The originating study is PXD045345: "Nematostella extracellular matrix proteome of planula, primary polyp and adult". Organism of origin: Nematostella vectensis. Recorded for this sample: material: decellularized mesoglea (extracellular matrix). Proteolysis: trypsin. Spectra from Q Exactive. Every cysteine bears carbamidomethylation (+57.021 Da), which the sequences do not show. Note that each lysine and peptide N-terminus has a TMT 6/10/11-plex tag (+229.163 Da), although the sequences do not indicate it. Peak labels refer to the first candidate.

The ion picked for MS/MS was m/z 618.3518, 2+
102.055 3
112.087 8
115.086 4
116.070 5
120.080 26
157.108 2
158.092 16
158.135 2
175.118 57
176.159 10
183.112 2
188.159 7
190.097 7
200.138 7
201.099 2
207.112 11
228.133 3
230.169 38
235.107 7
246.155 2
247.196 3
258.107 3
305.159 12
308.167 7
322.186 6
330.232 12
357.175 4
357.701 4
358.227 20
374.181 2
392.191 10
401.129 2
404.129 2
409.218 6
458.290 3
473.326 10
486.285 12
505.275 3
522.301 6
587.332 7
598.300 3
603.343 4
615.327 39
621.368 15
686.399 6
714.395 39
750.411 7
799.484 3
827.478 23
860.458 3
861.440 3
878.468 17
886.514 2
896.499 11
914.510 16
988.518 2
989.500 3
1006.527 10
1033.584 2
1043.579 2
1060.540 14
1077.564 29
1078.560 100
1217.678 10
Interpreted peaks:
102.055	immonium E
112.087	immonium R-NH3
120.080	immonium F
157.108	y_1-H2O
158.092	y_1-NH3
175.118	y_1
207.112	int(SF-CO)
230.169	tag ion
235.107	int(SF)
258.107	int(QE)
305.159	y_2-NH3
322.186	y_2
330.232	a_1
357.175	int(QEV)
358.227	b_1
392.191	y_3-NH3
409.218	y_3
458.290	a_2
486.285	b_2
505.275	y_4-NH3
522.301	y_4
587.332	a_3
598.300	b_3-NH3
615.327	b_3
621.368	y_5
686.399	a_4
714.395	b_4
750.411	y_6
799.484	a_5
827.478	b_5
860.458	y_7-H2O
861.440	y_7-NH3
878.468	y_7
886.514	a_6
896.499	b_6-H2O
914.510	b_6
Candidate: QQEVLSFR (prob. 99%)
Mods: only the fixed ones
Formula: C52[13C]4H91N14[15N]O16
Calculated monoisotopic mass: 1234.6873 Da
Backbone bonds with an ion: 7 of 7
Precursor neutral mass: 1234.689 Da